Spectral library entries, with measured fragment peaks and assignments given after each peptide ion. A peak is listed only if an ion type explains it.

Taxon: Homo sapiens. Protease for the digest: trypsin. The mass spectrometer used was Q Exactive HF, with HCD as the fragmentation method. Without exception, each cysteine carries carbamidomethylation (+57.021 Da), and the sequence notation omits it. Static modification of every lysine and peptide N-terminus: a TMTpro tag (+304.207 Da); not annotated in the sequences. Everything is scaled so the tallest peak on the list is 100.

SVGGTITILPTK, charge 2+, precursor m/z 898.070
305.215 29 intact tag
364.252 3 a1
392.247 24 b1
451.321 54 y1
463.321 5 a2
473.305 4 b2-H2O
491.315 14 b2
548.337 6 b3
552.369 7 y2
605.355 7 b4
631.411 4 y3-H2O
649.422 100 y3
688.397 4 b5-H2O
706.407 22 b5
762.506 32 y4
791.496 5 a6
801.482 5 b6-H2O
819.492 19 b6
875.594 5 y5
889.056 4 precursor-H2O++
889.547 5 precursor-NH3++
902.530 17 b7-H2O
920.539 34 b7
976.641 8 y6
1005.634 5 a8
1015.614 21 b8-H2O
1033.624 23 b8
1146.708 30 b9
Estimated probability: 90%

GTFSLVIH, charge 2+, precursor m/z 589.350
110.072 49 Imm-H
120.081 6 Imm-F
156.077 100 y1
251.151 7 y2-H2O
269.161 18 y2
305.215 4 intact tag
362.237 3 b1
368.231 2 y3
463.284 7 b2
582.358 2 a3
610.353 10 b3
669.390 3 a4
679.375 16 b4-H2O
697.385 37 b4
782.475 9 a5
792.459 12 b5-H2O
810.470 41 b5
881.545 4 a6
909.538 26 b6
1022.623 2 b7
Estimated probability: 99%

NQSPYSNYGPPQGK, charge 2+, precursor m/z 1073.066
136.076 3 Imm-Y
155.082 3 internal GP
305.215 15 intact tag
323.172 4 internal PPQ
380.193 4 internal GPPQ
391.263 5 a1
419.258 32 b1
451.321 22 y1
508.342 45 y2
519.322 13 a2
547.317 41 b2
606.354 17 a3
616.339 11 b3-H2O
617.322 4 b3-NH3
619.374 7 y3-NH3
634.349 69 b3
636.402 9 y3
731.405 3 b4
733.456 35 y4
830.507 100 y5
866.470 10 a5
870.504 3 y6-NH3
887.529 62 y6
894.466 18 b5
953.502 5 a6
981.498 12 b6
1050.596 18 y7
1064.554 8 precursor-NH3++
1067.544 5 a7
1077.528 4 b7-H2O
1095.542 25 b7
1164.637 7 y8
1230.609 9 a8
1241.585 3 b8-NH3
1251.669 10 y9
1258.605 19 b8
1298.600 5 b9-NH3
1315.626 23 b9
1494.771 3 y11-NH3
1511.784 13 y11
1598.826 4 y12
1637.788 3 b12
Estimated probability: 99%

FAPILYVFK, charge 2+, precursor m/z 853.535
120.081 11 Imm-F
136.076 6 Imm-Y
183.150 8 internal PI-CO
211.144 8 internal PI
277.155 4 internal LY
282.181 5 internal API
305.215 27 intact tag
324.228 14 internal PIL
395.264 3 internal APIL
424.288 27 a1
451.321 51 y1
452.284 90 b1
487.292 13 internal PILY
495.326 13 a2
523.321 100 b2
586.360 5 internal PILYV
598.389 52 y2
620.374 6 b3
697.458 23 y3
705.464 12 a4
733.459 35 b4
818.547 4 a5
846.542 36 b5
860.521 28 y4
973.606 18 y5
981.613 6 a6
1009.607 25 b6
1108.673 18 b7
1183.744 26 y7
1254.782 7 y8
Estimated probability: 99%